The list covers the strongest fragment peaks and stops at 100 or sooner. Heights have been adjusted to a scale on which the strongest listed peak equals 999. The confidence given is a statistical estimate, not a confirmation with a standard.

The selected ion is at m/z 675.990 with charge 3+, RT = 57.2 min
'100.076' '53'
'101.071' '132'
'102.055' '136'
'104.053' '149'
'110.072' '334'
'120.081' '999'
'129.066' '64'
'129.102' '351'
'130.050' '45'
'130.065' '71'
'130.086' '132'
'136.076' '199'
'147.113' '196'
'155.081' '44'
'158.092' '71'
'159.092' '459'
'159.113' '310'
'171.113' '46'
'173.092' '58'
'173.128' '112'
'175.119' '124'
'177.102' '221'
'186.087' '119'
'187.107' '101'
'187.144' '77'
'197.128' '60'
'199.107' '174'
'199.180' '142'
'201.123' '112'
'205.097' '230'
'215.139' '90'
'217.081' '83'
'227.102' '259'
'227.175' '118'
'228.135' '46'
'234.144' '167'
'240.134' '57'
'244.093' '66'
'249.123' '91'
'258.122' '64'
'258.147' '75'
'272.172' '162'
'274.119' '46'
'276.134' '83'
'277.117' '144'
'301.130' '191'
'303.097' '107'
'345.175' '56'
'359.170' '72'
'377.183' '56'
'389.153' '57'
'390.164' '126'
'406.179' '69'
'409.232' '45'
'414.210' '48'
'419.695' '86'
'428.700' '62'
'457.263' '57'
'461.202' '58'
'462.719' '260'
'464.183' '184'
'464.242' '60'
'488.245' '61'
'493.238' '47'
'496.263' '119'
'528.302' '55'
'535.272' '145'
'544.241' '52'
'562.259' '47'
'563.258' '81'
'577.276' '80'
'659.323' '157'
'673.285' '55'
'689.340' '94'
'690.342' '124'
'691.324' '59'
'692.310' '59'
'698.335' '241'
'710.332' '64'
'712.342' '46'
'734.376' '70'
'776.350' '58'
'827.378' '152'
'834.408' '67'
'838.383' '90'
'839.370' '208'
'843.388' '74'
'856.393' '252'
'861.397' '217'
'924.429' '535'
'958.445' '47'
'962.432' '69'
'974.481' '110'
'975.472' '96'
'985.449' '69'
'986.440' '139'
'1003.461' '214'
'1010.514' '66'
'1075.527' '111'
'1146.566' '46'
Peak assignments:
- 147.113: y1+
- 234.144: y2+
- 535.272: y5+
- 698.335: y6+
- 827.378: y7+
- 924.429: y8+
- 462.719: y8++
- 856.393: b7+
- 428.700: b7++
- 1003.461: b8+
- 129.102: y1-H2O+
- 130.086: y1-NH3+
- 345.175: y3-H2O+
- 173.092: y3-H2O++
- 577.276: y10-NH3++
- 563.258: b5-NH3+
- 838.383: b7-H2O+
- 839.370: b7-NH3+
- 419.695: b7-H2O++
- 985.449: b8-H2O+
- 986.440: b8-NH3+
- 101.071: a1+
- 975.472: a8+
- 390.164: PEY internal
- 461.202: PEYA internal
- 102.055: imm. E
- 110.072: imm. H
- 120.081: imm. F
- 136.076: imm. Y
Putative peptide: QLNHSFEFVPEYATESK
Estimated probability: 99%
Modifications: none
Explained intensity: 44%
Cleavages seen: 8 of 16
Order not shown by the fragments: Q1-E7, A13-E15

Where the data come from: Sample source (organism): Drosophila melanogaster. Protease: trypsin. For these measurements the instrument was Q Exactive and fragmentation was done by HCD.